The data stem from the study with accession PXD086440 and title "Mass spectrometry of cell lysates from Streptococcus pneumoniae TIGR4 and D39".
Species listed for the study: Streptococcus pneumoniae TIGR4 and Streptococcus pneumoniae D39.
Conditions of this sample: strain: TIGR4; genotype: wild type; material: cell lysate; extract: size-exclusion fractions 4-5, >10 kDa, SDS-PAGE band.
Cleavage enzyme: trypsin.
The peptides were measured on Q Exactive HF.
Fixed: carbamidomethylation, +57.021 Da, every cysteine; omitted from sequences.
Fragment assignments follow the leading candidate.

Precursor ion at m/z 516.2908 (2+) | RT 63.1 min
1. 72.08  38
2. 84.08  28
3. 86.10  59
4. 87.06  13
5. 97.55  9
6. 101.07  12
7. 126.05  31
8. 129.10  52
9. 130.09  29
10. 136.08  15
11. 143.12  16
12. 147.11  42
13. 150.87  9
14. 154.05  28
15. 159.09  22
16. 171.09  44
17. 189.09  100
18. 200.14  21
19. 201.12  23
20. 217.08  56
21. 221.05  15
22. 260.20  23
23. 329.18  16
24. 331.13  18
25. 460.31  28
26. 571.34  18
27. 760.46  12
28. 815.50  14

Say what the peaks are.
- y1, 147.11
- y2, 260.20
- y4, 460.31
- y7, 815.50
- b2, 217.08
- b3, 331.13
- y1-H2O, 129.10
- y1-NH3, 130.09
- y5-NH3, 571.34
- a2, 189.09
- internal SL, 201.12
- imm K-NH3, 84.08
- imm L/I, 86.10
- imm N, 87.06
- imm Q, 101.07

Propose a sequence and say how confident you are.
SENLQSLLK - 0.99

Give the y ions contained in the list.
y1, y2, y4 and y7.

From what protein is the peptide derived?
Pneumococcal histidine triad protein E (phtE, A0A0H2ZNY2, Streptococcus pneumoniae), residues 265 to 273.

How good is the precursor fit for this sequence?
Expected m/z 516.2902; deviation +1.1 ppm.

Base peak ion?
m/z: 189.09 | Ion: a2 | Description: the first 2 residues (SE), charge 1+, minus CO